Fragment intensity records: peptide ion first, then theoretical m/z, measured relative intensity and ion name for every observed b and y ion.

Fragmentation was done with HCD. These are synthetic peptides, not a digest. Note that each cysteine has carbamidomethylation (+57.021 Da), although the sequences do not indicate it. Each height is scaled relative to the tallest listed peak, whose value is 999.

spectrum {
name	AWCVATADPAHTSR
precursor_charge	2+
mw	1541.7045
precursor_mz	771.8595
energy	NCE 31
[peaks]
175.119|33 y1
258.124|271 b2
418.154|342 b3
500.258|46 y4
517.223|37 b4
588.260|29 b5
643.301|138 y12(2+)
668.347|999 y6
783.374|175 y7
854.411|171 y8
955.459|378 y9
1026.496|519 y10
1125.565|251 y11
1285.595|141 y12
}

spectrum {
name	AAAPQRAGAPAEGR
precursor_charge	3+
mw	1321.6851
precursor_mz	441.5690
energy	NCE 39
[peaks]
143.081|716 b2
175.119|420 y1
232.140|531 y2
265.140|228 y5(2+)
361.183|215 y3
432.220|282 y4
506.768|334 y10(2+)
529.273|299 y5
555.294|999 y11(2+)
590.813|373 y12(2+)
657.331|191 y7
728.369|218 y8
794.427|192 b9
}

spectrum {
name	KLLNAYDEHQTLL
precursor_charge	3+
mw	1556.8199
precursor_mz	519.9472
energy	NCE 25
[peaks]
132.102|537 y1
235.160|1 b4(2+)
242.186|11 b2
245.186|63 y2
270.679|5 b5(2+)
352.211|10 b6(2+)
355.270|15 b3
409.724|3 b7(2+)
469.313|16 b4
509.746|2 y8(2+)
540.350|91 b5
542.775|21 b9(2+)
606.804|164 b10(2+)
611.351|3 y5
657.328|999 b11(2+)
658.828|2 y11(2+)
703.414|8 b6
713.870|472 b12(2+)
740.394|5 y6
818.441|23 b7
855.421|18 y7
947.483|5 b8
1018.484|2 y8
1084.542|13 b9
}

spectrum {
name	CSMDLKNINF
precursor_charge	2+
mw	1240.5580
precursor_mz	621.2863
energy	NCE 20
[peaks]
166.086|243 y1
248.070|353 b2
280.129|683 y2
379.110|148 b3
393.213|64 y3
481.725|128 b8(2+)
494.137|229 b4
497.755|29 y8(2+)
507.256|39 y4
538.747|999 b9(2+)
607.221|284 b5
635.351|260 y5
735.316|63 b6
748.435|151 y6
849.359|97 b7
863.462|293 y7
962.443|816 b8
994.503|289 y8
1076.486|177 b9
1081.535|64 y9
}

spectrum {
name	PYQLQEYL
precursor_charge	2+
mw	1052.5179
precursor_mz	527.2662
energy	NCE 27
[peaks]
132.102|622 y1
261.123|68 b2
295.165|482 y2
389.182|656 b3
502.266|327 b4
630.325|326 b5
665.350|64 y5
759.367|999 b6
922.430|194 b7
}

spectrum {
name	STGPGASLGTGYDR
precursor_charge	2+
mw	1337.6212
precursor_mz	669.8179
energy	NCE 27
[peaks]
175.119|47 y1
189.087|45 b2
246.108|12 b3
290.146|25 y2
343.161|12 b4
400.183|20 b5
434.712|2 y8(2+)
453.209|107 y3
470.230|2 y9(2+)
471.220|74 b6
498.741|2 y10(2+)
510.231|90 y4
547.267|833 y11(2+)
558.252|42 b7
575.778|999 y12(2+)
611.278|74 y5
626.302|59 y13(2+)
668.300|473 y6
671.336|25 b8
728.357|6 b9
781.384|196 y7
868.416|476 y8
886.427|2 b11
939.453|93 y9
996.474|94 y10
1049.490|2 b12
1093.527|73 y11
1150.549|85 y12
1164.517|4 b13
}

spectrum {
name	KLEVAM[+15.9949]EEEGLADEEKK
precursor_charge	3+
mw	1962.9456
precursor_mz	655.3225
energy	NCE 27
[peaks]
147.113|226 y1
242.186|90 b2
275.208|198 y2
344.689|75 b6(2+)
360.182|155 y6(2+)
371.229|97 b3
404.250|83 y3
409.210|135 b7(2+)
416.724|106 y7(2+)
445.235|355 y8(2+)
470.297|232 b4
473.731|124 b8(2+)
509.756|257 y9(2+)
533.293|199 y4
538.252|92 b9(2+)
541.334|219 b5
566.763|112 b10(2+)
574.278|180 y10(2+)
623.305|110 b11(2+)
638.799|84 y11(2+)
648.320|499 y5
658.824|53 b12(2+)
688.370|185 b6
712.316|539 y12(2+)
716.337|106 b13(2+)
719.357|999 y6
747.835|162 y13(2+)
797.369|144 y14(2+)
817.412|297 b7
832.441|209 y7
861.891|445 y15(2+)
889.463|685 y8
909.427|77 b16(2+)
918.433|409 y16(2+)
946.455|214 b8
1018.505|402 y9
1075.498|266 b9
1132.519|356 b10
1147.548|93 y10
1245.603|90 b11
}